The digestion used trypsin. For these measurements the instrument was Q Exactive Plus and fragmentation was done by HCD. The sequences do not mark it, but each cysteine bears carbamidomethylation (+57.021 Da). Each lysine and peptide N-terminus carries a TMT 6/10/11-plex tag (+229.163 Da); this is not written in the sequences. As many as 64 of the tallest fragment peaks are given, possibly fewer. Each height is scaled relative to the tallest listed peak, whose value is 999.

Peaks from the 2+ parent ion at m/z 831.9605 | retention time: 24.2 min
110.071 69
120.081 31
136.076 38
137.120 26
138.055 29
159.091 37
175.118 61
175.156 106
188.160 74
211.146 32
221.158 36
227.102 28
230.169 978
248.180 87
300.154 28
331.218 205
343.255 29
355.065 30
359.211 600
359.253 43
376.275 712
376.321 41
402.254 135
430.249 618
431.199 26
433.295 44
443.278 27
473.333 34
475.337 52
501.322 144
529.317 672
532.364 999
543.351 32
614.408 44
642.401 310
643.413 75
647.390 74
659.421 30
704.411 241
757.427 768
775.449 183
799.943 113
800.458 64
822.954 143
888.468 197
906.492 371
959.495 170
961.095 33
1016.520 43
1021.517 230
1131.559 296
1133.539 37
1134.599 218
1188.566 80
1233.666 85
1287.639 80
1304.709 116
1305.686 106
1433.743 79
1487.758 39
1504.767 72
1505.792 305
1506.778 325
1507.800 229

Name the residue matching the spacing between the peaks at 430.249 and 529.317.
Observed 99.068, residue mass 99.068, matched to valine (V).

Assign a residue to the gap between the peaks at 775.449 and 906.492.
Observed 131.043, residue mass 131.040, matched to methionine (M).

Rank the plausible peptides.
EAVIDMAGDGVK
Reliability: confident

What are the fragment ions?
- 532.364: y3
- 230.169: whole tag
- 757.427: b5
- 376.275: y1
- 529.317: b3
- 430.249: b2
- 359.211: b1
- 906.492: y7
- 642.401: b4
- 1131.559: b9
- 704.411: y5
- 1021.517: y8
- 1134.599: y9
- 331.218: a1
- 888.468: b6
- 775.449: y6
- 959.495: b7
- 501.322: a3
- 822.954: precursor-H2O++
- 402.254: a2
- 1304.709: y11
- 1233.666: y10
- 1188.566: b10
- 1287.639: b11
- 647.390: y4
- 614.408: a4
- 1016.520: b8

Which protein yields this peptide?
sphingomyelin phosphodiesterase (LOC121108934, A0A8V0X7P6), residues 236 to 247.

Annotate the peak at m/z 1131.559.
m/z 1131.559: b9, the first 9 residues (EAVIDMAGD), charge 1+.

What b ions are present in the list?
b1, b2, b3, b4, b5, b6, b7, b8, b9, b10 and b11.

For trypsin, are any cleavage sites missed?
The peptide contains none.